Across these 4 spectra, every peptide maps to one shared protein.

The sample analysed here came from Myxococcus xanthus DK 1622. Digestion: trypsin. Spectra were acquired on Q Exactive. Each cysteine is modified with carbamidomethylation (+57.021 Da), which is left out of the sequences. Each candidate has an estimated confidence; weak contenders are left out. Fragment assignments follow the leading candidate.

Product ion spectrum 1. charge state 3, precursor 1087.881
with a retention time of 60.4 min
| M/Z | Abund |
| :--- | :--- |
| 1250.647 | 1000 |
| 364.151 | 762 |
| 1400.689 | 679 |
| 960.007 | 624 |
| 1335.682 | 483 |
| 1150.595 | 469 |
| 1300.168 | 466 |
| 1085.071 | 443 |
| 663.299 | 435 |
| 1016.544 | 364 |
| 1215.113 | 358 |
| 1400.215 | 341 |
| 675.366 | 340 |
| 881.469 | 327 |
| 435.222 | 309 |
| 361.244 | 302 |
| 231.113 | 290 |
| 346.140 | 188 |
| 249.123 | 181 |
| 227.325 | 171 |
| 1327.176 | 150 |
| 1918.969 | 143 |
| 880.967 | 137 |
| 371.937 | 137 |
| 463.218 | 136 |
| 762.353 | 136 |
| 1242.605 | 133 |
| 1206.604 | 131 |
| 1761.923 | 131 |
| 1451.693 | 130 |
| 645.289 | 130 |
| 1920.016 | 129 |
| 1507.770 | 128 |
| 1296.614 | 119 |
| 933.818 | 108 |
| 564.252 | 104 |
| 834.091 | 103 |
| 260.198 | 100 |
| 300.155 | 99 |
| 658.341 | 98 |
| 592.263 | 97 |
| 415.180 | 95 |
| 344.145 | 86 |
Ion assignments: 1250.647 y22^2 | 364.151 b3 | 960.007 y17^2 | 1335.682 y24^2 | 1150.595 y20^2 | 1300.168 y23^2 | 1085.071 y19^2 | 663.299 b6 | 1016.544 y18^2 | 1215.113 y21^2 | 1400.215 y25^2 | 675.366 y6 | 435.222 a4 | 361.244 y3 | 231.113 b2-18 | 346.140 b3-18 | 249.123 b2 | 1327.176 y24-17^2 | 1918.969 y17 | 880.967 y15^2 | 463.218 b4 | 762.353 b7 | 1206.604 y21-17^2 | 645.289 b6-18 | 260.198 y2 | 300.155 int(VEA) | 658.341 y6-17 | 592.263 b5 | 415.180 int(DVEA) | 344.145 int(DVE)
Call: FTDVEAVAEMHLGTPLVRPFNFDQADTLK
How sure: 0.99

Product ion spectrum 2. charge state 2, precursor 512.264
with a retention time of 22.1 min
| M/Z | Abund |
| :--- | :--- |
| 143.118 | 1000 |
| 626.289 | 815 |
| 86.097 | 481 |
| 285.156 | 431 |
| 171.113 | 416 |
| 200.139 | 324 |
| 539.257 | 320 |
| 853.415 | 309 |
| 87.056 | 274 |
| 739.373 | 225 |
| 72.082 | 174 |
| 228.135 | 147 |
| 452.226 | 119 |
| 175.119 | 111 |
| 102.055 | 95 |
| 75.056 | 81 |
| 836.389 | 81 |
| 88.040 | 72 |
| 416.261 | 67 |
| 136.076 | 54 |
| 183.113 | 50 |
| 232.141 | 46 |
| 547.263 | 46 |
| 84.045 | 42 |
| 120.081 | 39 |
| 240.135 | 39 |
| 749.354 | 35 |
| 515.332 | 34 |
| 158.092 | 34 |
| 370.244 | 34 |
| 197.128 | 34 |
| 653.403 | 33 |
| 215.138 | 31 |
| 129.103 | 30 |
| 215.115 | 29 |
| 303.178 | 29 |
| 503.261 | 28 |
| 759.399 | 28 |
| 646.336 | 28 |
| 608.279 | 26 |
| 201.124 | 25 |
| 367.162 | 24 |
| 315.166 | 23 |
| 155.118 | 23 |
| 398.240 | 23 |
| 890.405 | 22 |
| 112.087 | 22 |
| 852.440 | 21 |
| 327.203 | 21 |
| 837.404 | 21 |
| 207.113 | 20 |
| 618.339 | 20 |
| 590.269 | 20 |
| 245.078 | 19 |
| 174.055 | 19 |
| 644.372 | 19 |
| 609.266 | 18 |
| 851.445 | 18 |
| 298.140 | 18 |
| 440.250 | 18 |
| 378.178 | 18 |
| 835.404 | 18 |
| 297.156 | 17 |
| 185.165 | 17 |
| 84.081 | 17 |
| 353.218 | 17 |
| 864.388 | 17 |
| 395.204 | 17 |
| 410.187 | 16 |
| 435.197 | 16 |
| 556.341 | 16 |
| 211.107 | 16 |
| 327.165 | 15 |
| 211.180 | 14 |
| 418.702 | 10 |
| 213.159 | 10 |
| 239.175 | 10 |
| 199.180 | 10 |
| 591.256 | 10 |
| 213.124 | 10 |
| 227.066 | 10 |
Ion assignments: 143.118 a2 | 626.289 y6 | 86.097 L/I immonium | 285.156 b3 | 171.113 b2 | 200.139 int(IN-28) | 539.257 y5 | 853.415 y8 | 87.056 N immonium | 739.373 y7 | 228.135 int(IN) | 452.226 y4 | 175.119 y1 | 836.389 y8-17 | 136.076 Y immonium | 183.113 int(LS-18) | 232.141 y2 | 158.092 y1-17 | 370.244 a4 | 215.115 y2-17 | 503.261 precursor-18^2 | 608.279 y6-18 | 201.124 int(LS) | 315.166 int(NLS) | 398.240 b4 | 112.087 R-17 immonium | 609.266 y6-17 | 378.178 y3-17 | 835.404 y8-18 | 297.156 int(NLS-18) | 395.204 y3 | 435.197 y4-17 | 418.702 y8-17^2
Call: GINLSSGYGR
How sure: 0.99

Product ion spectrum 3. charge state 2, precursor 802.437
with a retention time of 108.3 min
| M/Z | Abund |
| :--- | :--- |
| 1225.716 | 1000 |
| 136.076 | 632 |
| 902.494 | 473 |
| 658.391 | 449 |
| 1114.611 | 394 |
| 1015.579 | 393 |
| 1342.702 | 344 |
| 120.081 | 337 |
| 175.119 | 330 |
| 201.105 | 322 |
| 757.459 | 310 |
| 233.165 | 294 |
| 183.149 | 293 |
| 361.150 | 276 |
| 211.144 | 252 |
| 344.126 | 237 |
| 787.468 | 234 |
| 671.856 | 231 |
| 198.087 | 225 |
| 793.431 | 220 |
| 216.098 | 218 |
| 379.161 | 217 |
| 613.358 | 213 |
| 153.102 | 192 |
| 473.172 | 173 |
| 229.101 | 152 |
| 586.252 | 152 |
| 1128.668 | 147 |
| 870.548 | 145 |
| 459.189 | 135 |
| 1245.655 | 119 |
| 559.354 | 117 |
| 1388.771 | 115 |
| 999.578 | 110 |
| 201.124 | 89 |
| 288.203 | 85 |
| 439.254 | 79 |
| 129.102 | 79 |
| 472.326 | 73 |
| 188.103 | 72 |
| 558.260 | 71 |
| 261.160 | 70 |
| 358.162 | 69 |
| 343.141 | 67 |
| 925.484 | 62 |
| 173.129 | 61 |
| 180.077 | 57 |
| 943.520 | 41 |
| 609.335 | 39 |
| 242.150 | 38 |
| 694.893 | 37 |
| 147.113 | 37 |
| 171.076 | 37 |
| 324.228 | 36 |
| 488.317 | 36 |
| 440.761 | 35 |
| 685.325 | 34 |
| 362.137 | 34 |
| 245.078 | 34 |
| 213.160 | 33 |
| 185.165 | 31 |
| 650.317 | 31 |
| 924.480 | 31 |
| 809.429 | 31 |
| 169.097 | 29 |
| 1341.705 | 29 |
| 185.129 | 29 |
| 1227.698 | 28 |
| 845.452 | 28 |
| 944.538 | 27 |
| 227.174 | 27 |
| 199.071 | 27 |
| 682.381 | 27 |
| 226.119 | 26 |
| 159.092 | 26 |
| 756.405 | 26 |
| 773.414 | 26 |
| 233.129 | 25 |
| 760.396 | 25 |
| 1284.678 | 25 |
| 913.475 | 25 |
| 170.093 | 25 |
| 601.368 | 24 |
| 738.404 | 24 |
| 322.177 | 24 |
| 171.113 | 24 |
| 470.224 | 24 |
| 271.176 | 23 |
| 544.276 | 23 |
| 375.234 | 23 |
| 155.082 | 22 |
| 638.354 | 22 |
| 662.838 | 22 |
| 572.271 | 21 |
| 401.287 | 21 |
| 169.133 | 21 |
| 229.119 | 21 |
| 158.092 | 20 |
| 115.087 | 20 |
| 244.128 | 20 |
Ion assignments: 1225.716 y11 | 136.076 Y immonium | 902.494 y8 | 1015.579 y9 | 175.119 y1 | 183.149 int(PL-28) | 361.150 b3-18 | 211.144 int(PL) | 787.468 y7 | 198.087 b2-18 | 793.431 precursor-18^2 | 216.098 b2 | 379.161 b3 | 613.358 y11^2 | 1128.668 y10 | 459.189 b4-17 | 559.354 y5 | 1388.771 y12 | 201.124 int(TV) | 288.203 y2 | 439.254 int(PLLD) | 188.103 a2 | 358.162 int(LDE) | 173.129 int(TV-28) | 694.893 y12^2 | 324.228 int(PLL) | 488.317 y4 | 362.137 b3-17 | 245.078 int(DE) | 213.160 int(VL) | 185.165 int(VL-28) | 227.174 int(LL) | 199.071 b2-17 | 738.404 y13^2 | 171.113 int(VA) | 271.176 y2-17 | 572.271 b5-17 | 229.119 int(LD) | 158.092 y1-17
Call: QSYPLLDEVATVLR
How sure: 0.99

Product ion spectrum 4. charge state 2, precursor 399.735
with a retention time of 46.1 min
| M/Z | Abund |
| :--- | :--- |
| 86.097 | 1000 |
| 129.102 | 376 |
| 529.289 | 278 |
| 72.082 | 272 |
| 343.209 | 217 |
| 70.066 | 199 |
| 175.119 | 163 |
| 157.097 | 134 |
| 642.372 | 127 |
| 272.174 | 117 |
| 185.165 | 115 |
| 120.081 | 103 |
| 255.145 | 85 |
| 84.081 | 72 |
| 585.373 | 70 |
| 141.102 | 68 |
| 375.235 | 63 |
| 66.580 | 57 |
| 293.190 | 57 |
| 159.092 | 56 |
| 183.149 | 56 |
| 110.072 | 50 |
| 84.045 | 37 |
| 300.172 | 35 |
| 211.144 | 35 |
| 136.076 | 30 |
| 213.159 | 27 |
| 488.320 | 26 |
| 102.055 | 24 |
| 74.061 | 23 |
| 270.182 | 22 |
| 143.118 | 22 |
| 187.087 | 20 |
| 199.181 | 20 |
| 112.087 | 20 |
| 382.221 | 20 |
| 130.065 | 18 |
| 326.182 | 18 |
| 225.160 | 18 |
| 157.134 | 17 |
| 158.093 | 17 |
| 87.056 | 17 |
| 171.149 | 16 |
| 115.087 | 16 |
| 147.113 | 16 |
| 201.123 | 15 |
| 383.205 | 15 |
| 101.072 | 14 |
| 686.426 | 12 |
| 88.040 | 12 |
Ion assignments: 86.097 L/I immonium | 129.102 a2 | 529.289 y4 | 72.082 V immonium | 343.209 y3 | 70.066 P immonium | 175.119 y1 | 157.097 b2 | 642.372 y5 | 272.174 y2 | 185.165 int(VL-28) | 255.145 y2-17 | 159.092 W immonium | 300.172 int(LW) | 213.159 int(VL) | 270.182 b3 | 112.087 R-17 immonium | 326.182 y3-17 | 158.093 y1-17
Call: GVLWAPR
How sure: 0.99

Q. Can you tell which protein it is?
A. OmpA domain protein (MXAN_2090, Q1DAK4).

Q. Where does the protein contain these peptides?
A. GVLWAPR (190-196), FTDVEAVAEMHLGTPLVRPFNFDQADTLK (251-279), GINLSSGYGR (305-314), QSYPLLDEVATVLR (511-524).

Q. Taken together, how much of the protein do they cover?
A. covered=60; length=639 residues; coverage=9%